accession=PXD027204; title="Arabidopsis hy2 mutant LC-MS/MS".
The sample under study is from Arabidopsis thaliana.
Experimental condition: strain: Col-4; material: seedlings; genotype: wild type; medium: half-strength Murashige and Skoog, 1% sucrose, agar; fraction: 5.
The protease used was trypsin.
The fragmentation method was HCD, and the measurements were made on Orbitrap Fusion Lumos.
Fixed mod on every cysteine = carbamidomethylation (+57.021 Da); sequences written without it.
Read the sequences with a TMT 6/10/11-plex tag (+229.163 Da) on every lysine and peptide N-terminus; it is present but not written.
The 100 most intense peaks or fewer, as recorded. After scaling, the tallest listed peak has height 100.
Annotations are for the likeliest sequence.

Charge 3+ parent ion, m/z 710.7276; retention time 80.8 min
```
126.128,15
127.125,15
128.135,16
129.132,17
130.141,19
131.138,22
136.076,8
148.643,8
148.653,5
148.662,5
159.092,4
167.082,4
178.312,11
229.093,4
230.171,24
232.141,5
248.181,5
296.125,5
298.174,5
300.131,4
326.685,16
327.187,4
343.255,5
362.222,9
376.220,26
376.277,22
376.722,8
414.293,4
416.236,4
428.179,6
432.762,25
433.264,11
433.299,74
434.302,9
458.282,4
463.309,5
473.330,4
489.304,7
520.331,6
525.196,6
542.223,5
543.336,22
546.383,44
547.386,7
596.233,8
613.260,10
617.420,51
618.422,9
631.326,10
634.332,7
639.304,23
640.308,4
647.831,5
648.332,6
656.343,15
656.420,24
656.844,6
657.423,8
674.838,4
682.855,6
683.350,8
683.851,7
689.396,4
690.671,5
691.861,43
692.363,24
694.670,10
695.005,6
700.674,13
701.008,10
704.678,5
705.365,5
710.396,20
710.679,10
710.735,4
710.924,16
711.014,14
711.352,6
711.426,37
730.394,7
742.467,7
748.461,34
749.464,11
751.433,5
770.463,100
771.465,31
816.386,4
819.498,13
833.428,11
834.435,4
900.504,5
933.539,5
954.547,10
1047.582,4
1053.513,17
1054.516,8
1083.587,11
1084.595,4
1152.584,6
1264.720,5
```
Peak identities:
mz,ion
376.277,y1 +K
433.299,y2 +G
546.383,y3 +L
617.420,y4 +A
748.461,y5 +M
819.498,y6 +A
933.539,y7 +N
1047.582,y8 +N
343.255,b1 +L
414.293,b2 +A
543.336,b3 +E
656.420,b4 +L
770.463,b5 +N
954.547,b7 +PS
1083.587,b8 +E
742.467,a5
229.093,NN internal
300.131,NNA internal
428.179,NPSE internal
542.223,PSENN internal
613.260,PSENNA internal
230.171,intact tag
126.128,tag reporter
127.125,tag reporter
128.135,tag reporter
129.132,tag reporter
130.141,tag reporter
131.138,tag reporter
434.302,y2 iso1
547.386,y3 iso1
618.422,y4 iso1
657.423,b4 iso1
749.464,y5 iso1
771.465,b5 iso1
1084.595,b8 iso1
Sequence: LAELNPSENNAMALGK [secure, 99%]
Elemental formula: C86[13C]8H158N22[15N]2O29S; Precursor error: +2.5 ppm; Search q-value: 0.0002; Measured neutral mass: 2129.161 Da; Residues the ladder does not order: P6-S7